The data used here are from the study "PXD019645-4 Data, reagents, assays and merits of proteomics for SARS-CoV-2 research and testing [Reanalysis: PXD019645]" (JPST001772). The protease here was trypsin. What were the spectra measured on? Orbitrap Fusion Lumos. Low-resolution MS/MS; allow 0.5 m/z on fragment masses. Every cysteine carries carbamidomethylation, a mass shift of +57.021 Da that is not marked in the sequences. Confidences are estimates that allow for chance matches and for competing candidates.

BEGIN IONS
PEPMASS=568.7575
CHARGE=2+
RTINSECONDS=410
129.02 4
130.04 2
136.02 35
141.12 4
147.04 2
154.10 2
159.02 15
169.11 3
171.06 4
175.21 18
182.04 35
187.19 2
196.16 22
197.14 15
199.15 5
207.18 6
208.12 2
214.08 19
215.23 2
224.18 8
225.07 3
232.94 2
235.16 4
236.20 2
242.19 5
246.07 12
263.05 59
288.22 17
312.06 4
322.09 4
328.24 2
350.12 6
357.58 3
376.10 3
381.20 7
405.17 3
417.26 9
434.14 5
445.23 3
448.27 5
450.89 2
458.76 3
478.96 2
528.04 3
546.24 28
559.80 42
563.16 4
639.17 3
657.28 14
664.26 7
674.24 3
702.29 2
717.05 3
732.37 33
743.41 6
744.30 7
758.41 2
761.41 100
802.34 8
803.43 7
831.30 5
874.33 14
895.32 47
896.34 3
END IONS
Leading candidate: DM[Oxidation]IPTEMQR, secure
Chemical formula: C45H77N13O17S2
Mass error: +0.2 ppm
Cleavages seen: 6 of 8
Neutral mass: 1135.500 Da
Identified fragments: y1 (175.21), a2 (235.16), b2-NH3 (246.07), b2 (263.05), b3 (376.10), y3-NH3 (417.26), y3 (434.14), a4 (445.23), y4-NH3 or a5 (546.24), prec-H2O++ (559.80), y4 (563.16), y5 (664.26), y6-H2O (743.41), y6-NH3 (744.30), y6 (761.41), y7 (874.33)